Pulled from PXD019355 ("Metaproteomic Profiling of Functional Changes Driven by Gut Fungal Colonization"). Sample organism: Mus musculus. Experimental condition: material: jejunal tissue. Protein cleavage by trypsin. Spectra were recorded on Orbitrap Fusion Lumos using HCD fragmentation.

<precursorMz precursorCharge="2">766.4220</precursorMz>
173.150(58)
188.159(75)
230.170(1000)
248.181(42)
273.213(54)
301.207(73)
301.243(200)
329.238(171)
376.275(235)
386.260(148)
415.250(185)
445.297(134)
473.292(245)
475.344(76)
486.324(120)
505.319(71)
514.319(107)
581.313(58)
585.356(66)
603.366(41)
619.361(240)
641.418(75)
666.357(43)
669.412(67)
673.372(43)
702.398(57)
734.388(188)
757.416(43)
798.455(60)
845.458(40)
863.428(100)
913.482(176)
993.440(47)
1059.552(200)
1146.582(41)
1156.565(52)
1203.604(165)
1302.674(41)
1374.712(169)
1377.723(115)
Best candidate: [TMT6plex]-VGSPVEDNEK[TMT6plex], 0.99
Mods: a TMT 6/10/11-plex tag on the N-terminus and a TMT 6/10/11-plex tag on K10
Elemental formula: C60[13C]8H112N14[15N]2O23
Theoretical neutral mass: 1530.8295 Da
Matched intensity: 71%
Backbone bonds with an ion: 8 of 9
Species: Mus musculus
Precursor neutral mass: 1530.829 Da
Specificity: one end was not made by the enzyme
Order taken from the database: P4-V5
Identified fragments:
mz,ion
230.170,tag ion
473.292,b3
619.361,y3
376.275,y1
301.243,a1
1059.552,y7
734.388,y4
913.482,b7
329.238,b1
1203.604,y9
386.260,b2
445.297,a3
863.428,y5
641.418,a5
505.319,y2
669.412,b5
798.455,b6
1156.565,b9
757.416,precursor-H2O^2+
1146.582,y8